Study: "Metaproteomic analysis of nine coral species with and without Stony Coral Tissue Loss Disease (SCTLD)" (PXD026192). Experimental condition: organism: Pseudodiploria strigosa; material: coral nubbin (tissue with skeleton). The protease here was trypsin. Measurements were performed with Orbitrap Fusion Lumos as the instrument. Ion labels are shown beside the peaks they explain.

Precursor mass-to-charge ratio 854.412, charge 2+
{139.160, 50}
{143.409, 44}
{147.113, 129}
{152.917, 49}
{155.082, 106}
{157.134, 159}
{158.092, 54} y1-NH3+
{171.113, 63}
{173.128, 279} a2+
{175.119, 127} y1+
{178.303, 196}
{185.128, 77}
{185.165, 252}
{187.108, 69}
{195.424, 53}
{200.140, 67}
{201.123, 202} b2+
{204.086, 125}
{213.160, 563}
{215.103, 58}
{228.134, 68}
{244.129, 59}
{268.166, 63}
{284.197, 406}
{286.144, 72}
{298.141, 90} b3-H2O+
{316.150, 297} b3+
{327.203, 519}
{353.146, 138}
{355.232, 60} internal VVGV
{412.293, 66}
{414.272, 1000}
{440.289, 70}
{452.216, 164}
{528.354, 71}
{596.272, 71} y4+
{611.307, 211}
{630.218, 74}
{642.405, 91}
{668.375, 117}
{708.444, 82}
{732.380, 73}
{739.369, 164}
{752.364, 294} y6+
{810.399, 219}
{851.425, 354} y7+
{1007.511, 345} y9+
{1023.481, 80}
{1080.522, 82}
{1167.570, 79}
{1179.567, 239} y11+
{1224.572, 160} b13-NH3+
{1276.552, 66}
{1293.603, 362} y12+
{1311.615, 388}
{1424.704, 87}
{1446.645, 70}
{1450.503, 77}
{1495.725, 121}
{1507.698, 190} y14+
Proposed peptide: TVDVNGDGVVGVEEYR, 0.99
Modifications: none | Elemental formula: C72H114N20O28 | Monoisotopic mass: 1706.8111 Da | Neutral mass: 1706.809 Da | Order not shown by the fragments: T1-V2, G6-D7, G8-V9, G11-V12, E13-Y15